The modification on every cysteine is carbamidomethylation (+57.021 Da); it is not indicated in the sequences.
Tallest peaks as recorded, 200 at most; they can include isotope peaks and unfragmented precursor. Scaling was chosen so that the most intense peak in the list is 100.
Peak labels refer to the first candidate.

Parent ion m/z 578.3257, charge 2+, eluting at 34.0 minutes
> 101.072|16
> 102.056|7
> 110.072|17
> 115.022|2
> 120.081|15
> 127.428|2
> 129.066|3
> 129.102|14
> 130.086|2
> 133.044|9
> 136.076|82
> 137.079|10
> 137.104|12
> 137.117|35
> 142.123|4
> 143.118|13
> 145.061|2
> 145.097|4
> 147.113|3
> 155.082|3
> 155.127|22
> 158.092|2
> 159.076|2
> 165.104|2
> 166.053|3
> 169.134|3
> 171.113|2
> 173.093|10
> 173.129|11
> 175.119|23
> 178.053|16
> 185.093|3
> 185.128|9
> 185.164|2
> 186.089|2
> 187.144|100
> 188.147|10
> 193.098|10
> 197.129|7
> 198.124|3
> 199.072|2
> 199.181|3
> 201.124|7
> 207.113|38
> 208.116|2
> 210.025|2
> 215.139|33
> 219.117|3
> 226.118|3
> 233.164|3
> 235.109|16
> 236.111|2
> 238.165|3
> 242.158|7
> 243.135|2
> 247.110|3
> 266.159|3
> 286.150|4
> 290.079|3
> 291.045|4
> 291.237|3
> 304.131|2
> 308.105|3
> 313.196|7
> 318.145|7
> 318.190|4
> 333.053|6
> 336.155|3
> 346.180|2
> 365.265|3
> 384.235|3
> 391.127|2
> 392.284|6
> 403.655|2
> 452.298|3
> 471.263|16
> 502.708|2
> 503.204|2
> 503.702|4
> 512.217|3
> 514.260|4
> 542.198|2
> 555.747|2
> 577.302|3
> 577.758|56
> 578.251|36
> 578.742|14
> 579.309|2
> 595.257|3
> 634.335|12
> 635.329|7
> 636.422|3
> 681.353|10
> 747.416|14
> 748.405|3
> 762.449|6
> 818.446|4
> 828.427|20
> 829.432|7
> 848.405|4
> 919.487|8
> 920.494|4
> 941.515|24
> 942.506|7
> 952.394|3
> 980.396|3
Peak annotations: 102.056 -> immonium E | 120.081 -> immonium F | 133.044 -> immonium C(cam) | 137.117 -> y1-H2O+ | 155.127 -> y1+ | 187.144 -> a2+ | 188.147 -> a2+ isotope | 197.129 -> b2-H2O+ | 215.139 -> b2+ | 291.237 -> y2+ | 391.127 -> CET internal | 392.284 -> y3+ | 471.263 -> y7++ | 635.329 -> b5+ | 681.353 -> y5+ | 828.427 -> y6+ | 829.432 -> y6+ isotope | 941.515 -> y7+
Rank 1: TIIFCETK(+8.01)K(+8.01)
P(correct): 99%
Chemical formula: C39[13C]12H86N8[15N]4O15S
Monoisotopic mass: 1154.6340 Da
Precursor mass error: +2.4 ppm
Bond coverage: 7 of 8
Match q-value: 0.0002
Source protein: Nucleolar RNA helicase 2 (DDX21, Q9NR30)
Protein positions: 441-449

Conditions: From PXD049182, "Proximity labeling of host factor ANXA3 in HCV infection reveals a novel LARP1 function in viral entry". Recorded for this sample: organism: Homo sapiens; hepatitis C virus; strain: Huh7.5; material: cell lysate streptavidin pull-down; extract: biotinylated proteins, streptavidin enrichment, in-gel trypsin digest. The enzyme used for digestion was trypsin. Fragment spectra were generated by HCD and measured on Q Exactive.